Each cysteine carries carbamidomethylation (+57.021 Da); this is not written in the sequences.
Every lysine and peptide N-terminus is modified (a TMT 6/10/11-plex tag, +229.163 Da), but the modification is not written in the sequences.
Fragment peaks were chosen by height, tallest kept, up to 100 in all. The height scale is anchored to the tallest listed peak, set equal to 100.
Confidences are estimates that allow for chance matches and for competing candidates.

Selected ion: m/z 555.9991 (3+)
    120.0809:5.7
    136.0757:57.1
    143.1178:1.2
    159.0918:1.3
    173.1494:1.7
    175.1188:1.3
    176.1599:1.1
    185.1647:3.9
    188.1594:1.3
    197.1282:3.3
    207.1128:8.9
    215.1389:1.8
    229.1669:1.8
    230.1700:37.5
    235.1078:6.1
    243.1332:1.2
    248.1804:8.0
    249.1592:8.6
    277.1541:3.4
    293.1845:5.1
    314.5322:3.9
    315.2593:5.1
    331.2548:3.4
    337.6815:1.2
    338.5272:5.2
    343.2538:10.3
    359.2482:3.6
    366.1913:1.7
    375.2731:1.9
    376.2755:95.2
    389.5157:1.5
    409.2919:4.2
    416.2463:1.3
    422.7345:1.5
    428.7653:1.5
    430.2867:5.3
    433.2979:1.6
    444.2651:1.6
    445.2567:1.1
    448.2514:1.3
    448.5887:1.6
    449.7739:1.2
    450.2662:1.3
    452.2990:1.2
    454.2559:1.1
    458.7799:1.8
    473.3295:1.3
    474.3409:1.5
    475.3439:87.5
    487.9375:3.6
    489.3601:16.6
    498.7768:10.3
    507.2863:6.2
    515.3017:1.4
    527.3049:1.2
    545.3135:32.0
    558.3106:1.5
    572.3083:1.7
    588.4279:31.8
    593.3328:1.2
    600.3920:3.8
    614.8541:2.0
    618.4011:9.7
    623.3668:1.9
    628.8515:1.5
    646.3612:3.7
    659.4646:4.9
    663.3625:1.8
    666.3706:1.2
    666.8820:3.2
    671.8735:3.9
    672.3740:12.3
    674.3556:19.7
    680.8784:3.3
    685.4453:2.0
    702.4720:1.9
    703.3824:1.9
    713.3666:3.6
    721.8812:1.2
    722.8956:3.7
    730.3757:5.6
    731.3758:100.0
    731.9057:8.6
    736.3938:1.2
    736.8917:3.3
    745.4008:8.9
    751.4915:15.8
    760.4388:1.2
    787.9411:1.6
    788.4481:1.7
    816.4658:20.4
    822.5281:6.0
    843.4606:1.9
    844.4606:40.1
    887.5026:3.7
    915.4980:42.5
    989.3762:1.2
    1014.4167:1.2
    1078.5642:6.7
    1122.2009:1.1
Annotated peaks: 376.2755 = y1 +K, 475.3439 = y2 +V, 588.4279 = y3 +L, 751.4915 = y4 +Y, 822.5281 = y5 +A, 343.2538 = b1 +I, 430.2867 = b2 +S, 545.3135 = b3 +D, 674.3556 = b4 +E, 731.3758 = b5 +G, 844.4606 = b6 +I, 915.4980 = b7 +A, 1078.5642 = b8 +Y, 359.2482 = y1-17, 527.3049 = b3-18, 713.3666 = b5-18, 315.2593 = a1, 646.3612 = a4, 703.3824 = a5, 816.4658 = a6, 887.5026 = a7, 207.1128 = AY-28 internal, 235.1078 = AY internal, 249.1592 = YL-28 internal, 277.1541 = YL internal, 136.0757 = imm(Y), 230.1700 = intact tag
ID: ISDEGIAYLVK (prob. 0.99)
Mods: only the fixed ones | Molecular formula: C71[13C]8H130N14[15N]2O22 | Theoretical neutral mass: 1664.9755 Da | Mass error: +0.0 ppm | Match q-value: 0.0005 | Protein: Replication factor C subunit 4 (RFC4, P35249)

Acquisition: The sample was sourced from Homo sapiens. Sample conditions: material: lung tissue; clinical group: never-smoker lung adenocarcinoma without EGFR or ALK alteration; extract: tryptic peptides, high-pH reversed-phase fraction, global proteome; fraction: 2. The peptides come from proteins digested with trypsin. Setup: Q Exactive, HCD.